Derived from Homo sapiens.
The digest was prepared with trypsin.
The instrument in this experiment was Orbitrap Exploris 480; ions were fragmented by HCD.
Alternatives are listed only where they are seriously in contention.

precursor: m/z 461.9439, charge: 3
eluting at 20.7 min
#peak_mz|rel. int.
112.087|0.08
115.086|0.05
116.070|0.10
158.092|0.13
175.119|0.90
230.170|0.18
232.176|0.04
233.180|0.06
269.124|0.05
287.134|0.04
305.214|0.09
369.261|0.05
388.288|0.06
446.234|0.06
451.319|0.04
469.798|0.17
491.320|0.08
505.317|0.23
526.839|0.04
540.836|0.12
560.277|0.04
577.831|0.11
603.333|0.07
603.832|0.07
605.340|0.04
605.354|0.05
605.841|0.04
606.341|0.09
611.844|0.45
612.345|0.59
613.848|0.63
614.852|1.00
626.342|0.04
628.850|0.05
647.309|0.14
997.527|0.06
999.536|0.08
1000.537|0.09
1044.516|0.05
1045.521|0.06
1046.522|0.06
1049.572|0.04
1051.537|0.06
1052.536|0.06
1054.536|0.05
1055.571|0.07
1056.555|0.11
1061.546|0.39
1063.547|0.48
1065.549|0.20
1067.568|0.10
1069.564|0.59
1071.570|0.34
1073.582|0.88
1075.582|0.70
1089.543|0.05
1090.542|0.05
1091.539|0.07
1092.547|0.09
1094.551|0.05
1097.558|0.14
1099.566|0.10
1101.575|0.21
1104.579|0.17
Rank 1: [TMTpro]-K[TMTpro]SNAAER [high, 99%]
Protein: HLA class II histocompatibility antigen, DR alpha chain (HLA-DRA, P01903)
Order not shown by the fragments: none
Peaks accounted for: 112.087: immonium R-NH3 | 158.092: y(1)-NH3+ | 175.119: y(1)+ | 287.134: y(2)-NH3+ | 305.214: whole tag | 369.261: b(1)++ | 446.234: y(4)+ | 469.798: b(3)++ | 505.317: b(4)++ | 540.836: b(5)++ | 560.277: y(5)+ | 605.354: b(6)++ | 647.309: y(6)+